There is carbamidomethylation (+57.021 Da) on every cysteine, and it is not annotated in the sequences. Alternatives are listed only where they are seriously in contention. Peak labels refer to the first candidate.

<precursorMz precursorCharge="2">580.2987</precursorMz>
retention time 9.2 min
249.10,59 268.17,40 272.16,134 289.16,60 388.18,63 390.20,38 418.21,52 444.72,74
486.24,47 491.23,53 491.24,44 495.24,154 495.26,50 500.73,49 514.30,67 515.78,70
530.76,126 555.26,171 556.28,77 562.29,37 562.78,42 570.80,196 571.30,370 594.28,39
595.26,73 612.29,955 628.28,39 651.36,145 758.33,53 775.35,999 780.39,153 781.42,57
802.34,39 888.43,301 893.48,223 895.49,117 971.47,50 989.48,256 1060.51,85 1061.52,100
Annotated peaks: y2 at 289.16, y3 at 418.21, y4 at 555.26, y5 at 612.29, y6 at 775.35, y6^2 at 388.18, y7 at 888.43, y7^2 at 444.72, y8 at 989.48, y8^2 at 495.24, y9 at 1060.51, y9^2 at 530.76, b3 at 272.16, y5-H2O at 594.28, y5-NH3 at 595.26, y6-NH3 at 758.33, y8-H2O at 971.47, y8-H2O^2 at 486.24, prec-H2O^2 at 571.30, y9 isotope at 1061.52
Peptide: VATLYGHENR
Estimated confidence: very high, 99%
Molecular formula: C50H78N16O16; Theoretical neutral mass: 1158.5782 Da; Intensity explained: 72%; Backbone bonds with an ion: 8 of 9; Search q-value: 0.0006; Measured neutral mass: 1158.583 Da; Order not shown by the fragments: N9-R10

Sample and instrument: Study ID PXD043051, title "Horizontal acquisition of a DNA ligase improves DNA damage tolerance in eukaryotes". Source organism: Adineta vaga. Experimental condition: material: whole animal soluble protein extract. Proteolysis was carried out with trypsin. The instrument in this experiment was timsTOF Pro.